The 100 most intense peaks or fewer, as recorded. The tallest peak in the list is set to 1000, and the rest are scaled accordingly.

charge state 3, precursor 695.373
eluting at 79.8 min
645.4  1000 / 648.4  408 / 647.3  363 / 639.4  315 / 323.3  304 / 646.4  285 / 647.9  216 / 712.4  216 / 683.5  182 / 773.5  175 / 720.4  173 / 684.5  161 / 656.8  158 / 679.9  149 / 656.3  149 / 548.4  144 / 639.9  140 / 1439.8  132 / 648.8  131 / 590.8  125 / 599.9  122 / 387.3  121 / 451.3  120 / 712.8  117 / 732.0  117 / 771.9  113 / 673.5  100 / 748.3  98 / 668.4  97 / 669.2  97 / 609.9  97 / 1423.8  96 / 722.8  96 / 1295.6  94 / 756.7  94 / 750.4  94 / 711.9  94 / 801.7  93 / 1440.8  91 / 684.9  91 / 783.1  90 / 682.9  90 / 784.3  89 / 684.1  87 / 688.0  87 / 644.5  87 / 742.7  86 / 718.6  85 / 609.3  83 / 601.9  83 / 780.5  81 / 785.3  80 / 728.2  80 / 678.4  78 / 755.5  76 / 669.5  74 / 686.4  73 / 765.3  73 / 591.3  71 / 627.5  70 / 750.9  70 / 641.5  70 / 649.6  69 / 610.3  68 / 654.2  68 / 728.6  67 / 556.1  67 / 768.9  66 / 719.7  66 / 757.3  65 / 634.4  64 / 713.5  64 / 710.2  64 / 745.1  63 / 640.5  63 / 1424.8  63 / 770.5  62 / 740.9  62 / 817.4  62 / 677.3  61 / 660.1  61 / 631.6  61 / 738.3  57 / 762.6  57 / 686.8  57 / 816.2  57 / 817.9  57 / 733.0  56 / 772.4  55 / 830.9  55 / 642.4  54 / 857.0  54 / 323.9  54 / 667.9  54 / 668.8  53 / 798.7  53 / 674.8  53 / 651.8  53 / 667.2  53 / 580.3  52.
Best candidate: [+304.2071]-DAVM[+15.9949]EMNSIQPPK[+304.2071]
Certainty: favoured
Other candidates: [+304.2071]-DAVMEM[+15.9949]NSIQPPK[+304.2071], outside chance
These differ only in where the modification sits.
Observed mass: 2083.097 Da
Explained peaks, assuming the first:
323.3	y3^2
387.3	y4^2
451.3	y1
548.4	y2
590.8	b8-H2O^2
599.9	b8^2
609.9	y8^2
627.5	y3-H2O
645.4	y3
646.4	y3 iso1
647.3	b9-H2O^2
656.3	b9^2
720.4	b10^2
748.3	y10^2
755.5	y4-H2O
768.9	b11^2
773.5	y4
817.4	b12^2
1439.8	b10
1440.8	b10 iso1

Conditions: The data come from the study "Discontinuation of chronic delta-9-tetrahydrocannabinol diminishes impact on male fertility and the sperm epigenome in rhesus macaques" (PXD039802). The origin of the sample is Macaca mulatta. The proteins were cleaved with trypsin. Data were collected on Orbitrap Fusion. The fragment scans are low resolution (about ±0.5 m/z).